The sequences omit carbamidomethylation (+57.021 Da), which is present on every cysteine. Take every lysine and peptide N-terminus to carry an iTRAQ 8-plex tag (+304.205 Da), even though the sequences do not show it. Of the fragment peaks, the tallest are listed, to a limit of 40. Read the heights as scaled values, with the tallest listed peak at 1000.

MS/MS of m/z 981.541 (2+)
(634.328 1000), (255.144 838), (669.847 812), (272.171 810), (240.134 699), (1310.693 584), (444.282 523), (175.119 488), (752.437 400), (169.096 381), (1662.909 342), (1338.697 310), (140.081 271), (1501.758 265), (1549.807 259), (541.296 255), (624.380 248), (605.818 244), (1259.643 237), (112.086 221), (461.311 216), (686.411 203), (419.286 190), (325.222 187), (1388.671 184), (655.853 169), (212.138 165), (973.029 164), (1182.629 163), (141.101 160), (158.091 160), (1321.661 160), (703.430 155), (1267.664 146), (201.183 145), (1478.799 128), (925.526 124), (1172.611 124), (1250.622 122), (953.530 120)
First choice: RIESYQEGAPAAIPR, 99%
Modifications: only the fixed ones | Intensity explained: 76% | Bond coverage: 10 of 14 | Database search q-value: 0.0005 | Source protein: Carbonic anhydrase (CA, Q945G8) | Residues the ladder does not order: Q6-E7, P10-I13
Peak assignments:
b8^2: 634.33
y2-NH3: 255.14
b9^2: 669.85
y2: 272.17
int. APA: 240.13
a9: 1310.69
y1: 175.12
y8: 752.44
int. AP: 169.10
b9: 1338.70
y14: 1501.76
y6: 624.38
b7^2: 605.82
y12: 1259.64
immonium R-NH3: 112.09
b1: 461.31
b3-NH3: 686.41
y13: 1388.67
parent-NH3^2: 973.03
int. AP-CO: 141.10
y1-NH3: 158.09
b9-NH3: 1321.66
b3: 703.43
b8: 1267.66
y11: 1172.61
b8-NH3: 1250.62
b5: 953.53

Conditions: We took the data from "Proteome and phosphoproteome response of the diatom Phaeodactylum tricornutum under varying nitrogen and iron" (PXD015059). The origin of the sample is Phaeodactylum tricornutum. Experimental condition: material: cells. Protein digestion was performed with trypsin. Instrument of acquisition: LTQ Orbitrap Velos.